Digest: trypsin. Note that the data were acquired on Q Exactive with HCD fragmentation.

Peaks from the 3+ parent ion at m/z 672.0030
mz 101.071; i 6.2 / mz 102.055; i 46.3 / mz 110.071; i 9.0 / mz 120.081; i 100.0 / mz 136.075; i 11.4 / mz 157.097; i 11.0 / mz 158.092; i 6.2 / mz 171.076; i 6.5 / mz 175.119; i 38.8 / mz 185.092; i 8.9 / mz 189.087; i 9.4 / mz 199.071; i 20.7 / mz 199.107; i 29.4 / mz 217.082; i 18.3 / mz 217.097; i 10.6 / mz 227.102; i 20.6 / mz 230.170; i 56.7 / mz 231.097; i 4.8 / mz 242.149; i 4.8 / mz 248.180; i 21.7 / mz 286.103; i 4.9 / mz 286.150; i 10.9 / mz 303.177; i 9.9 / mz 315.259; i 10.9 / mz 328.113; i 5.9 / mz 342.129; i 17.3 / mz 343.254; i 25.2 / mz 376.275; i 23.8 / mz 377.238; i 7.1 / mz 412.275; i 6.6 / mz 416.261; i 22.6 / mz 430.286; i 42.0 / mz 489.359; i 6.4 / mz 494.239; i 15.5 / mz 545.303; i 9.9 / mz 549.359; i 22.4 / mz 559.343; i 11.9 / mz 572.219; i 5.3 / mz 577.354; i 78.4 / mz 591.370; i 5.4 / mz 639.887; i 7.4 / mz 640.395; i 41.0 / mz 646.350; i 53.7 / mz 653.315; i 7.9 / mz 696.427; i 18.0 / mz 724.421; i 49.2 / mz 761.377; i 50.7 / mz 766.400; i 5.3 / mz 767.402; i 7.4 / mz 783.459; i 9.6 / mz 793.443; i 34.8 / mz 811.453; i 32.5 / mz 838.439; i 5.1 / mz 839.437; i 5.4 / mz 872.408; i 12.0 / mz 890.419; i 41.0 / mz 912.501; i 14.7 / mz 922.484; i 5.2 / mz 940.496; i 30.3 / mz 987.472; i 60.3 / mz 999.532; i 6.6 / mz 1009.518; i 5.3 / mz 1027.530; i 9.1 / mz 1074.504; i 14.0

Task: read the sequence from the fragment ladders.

Charge 3+ and m/z 672.0030 put the neutral mass of the precursor at 2012.987 Da.

The y ladder begins at 19.018 (water plus a proton) and is read from the C-terminus:
y1 175.119: +156.101 = R
y2 303.177: +128.058 = Q
y3 416.261: +113.084 = L/I
y4 545.303: +129.042 = E
y5 646.350: +101.047 = T
y6 761.377: +115.027 = D
y7 890.419: +129.042 = E
y8 987.472: +97.053 = P
y9 1074.504: +87.032 = S
Delta mass, final y ion to intact peptide (MH+): 939.49 = a stretch of undetermined residues

Series: b; read from: N-terminus; start: a proton (1.007):
b1 343.254: +342.247 = L/I with the terminal +229.16
b2 430.286: +87.032 = S
b3 577.354: +147.068 = F
b4 724.421: +147.067 = F
b5 811.453: +87.032 = S
b6 940.496: +129.043 = E
b7 1027.530: +87.034 = S

Result: [+229.1629]-LSFFSESPEDTELQR, 2012.989 Da (calculated). Telling L from I takes more than these masses.

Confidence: 0.99
Ion assignments:
  101.071 Q immonium
  102.055 E immonium
  120.081 F immonium
  157.097 SP-CO internal
  158.092 y1-NH3
  175.119 y1
  185.092 SP internal
  189.087 SE-CO internal
  199.071 SE-H2O internal
  199.107 PE-CO internal
  217.082 SE internal
  227.102 PE internal
  230.170 intact tag
  231.097 TE internal
  242.149 LQ internal
  286.150 y2-NH3
  303.177 y2
  315.259 a1
  342.129 PED internal
  343.254 b1
  412.275 b2-H2O
  416.261 y3
  430.286 b2
  494.239 y8^2+
  545.303 y4
  549.359 a3
  559.343 b3-H2O
  572.219 PEDTE internal
  577.354 b3
  646.350 y5
  696.427 a4
  724.421 b4
  761.377 y6
  783.459 a5
  793.443 b5-H2O
  811.453 b5
  872.408 y7-H2O
  890.419 y7
  912.501 a6
  922.484 b6-H2O
  940.496 b6
  987.472 y8
  999.532 a7
  1009.518 b7-H2O
  1027.530 b7
  1074.504 y9